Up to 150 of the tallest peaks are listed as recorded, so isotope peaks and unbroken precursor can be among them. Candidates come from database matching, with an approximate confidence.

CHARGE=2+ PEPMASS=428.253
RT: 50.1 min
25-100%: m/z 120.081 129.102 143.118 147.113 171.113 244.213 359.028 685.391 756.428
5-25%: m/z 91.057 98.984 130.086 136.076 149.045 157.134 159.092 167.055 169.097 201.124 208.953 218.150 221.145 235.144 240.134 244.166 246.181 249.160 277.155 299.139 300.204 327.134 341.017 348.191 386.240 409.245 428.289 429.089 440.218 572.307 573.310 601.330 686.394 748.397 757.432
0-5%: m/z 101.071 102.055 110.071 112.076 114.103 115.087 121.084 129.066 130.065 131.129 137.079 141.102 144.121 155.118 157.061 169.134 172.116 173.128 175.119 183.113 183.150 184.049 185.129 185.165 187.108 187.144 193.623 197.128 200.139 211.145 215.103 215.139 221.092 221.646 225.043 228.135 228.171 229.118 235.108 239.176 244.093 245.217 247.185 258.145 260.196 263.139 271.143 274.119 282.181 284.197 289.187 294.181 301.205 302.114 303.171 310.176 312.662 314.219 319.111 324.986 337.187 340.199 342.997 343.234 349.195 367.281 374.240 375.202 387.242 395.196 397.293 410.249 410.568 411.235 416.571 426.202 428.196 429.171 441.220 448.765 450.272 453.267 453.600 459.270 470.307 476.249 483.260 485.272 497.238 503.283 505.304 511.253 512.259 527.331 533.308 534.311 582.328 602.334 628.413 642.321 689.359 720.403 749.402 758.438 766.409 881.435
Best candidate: VALYYVK
Match probability: 99%
Modified residues: none
Calculated monoisotopic mass: 854.4902 Da
Share of listed intensity explained: 37%
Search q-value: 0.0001
From protein: Rap/Ran GTPase activating protein, putative (EHI_139960, C4M954)
Observed mass: 854.491 Da
Order taken from the database: none
Labelled peaks: 143.118 (a2), 756.428 (y6), 129.102 (y1-H2O), 685.391 (y5), 171.113 (b2), 147.113 (y1), 136.076 (imm. Y), 572.307 (y4), 409.245 (y3), 246.181 (y2), 440.218 (internal LYY), 348.191 (internal ALY), 757.432 (y6 isotope), 130.086 (y1-NH3), 686.394 (y5 isotope), 573.310 (y4 isotope), 511.253 (internal ALYY), 410.249 (y3 isotope), 349.195 (internal ALY isotope), 441.220 (internal LYY isotope), 228.171 (y2-H2O), 144.121 (a2 isotope), 426.202 (internal YYV), 758.438 (y6 2nd isotope), 284.197 (b3), 512.259 (internal ALYY isotope), 247.185 (y2 isotope), 172.116 (b2 isotope), 137.079 (imm. Y isotope)

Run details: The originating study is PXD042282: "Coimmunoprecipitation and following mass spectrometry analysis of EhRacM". Source species: Entamoeba histolytica HM-1:IMSS. The sample: strain: HM-1:IMSS; material: trophozoites; genotype: empty vector (pEhEx-HA mock); treatment: DSP crosslinking; medium: BIS medium; extract: anti-HA co-immunoprecipitation eluate. Enzyme used for proteolysis: trypsin. For these measurements the instrument was Orbitrap Fusion Lumos.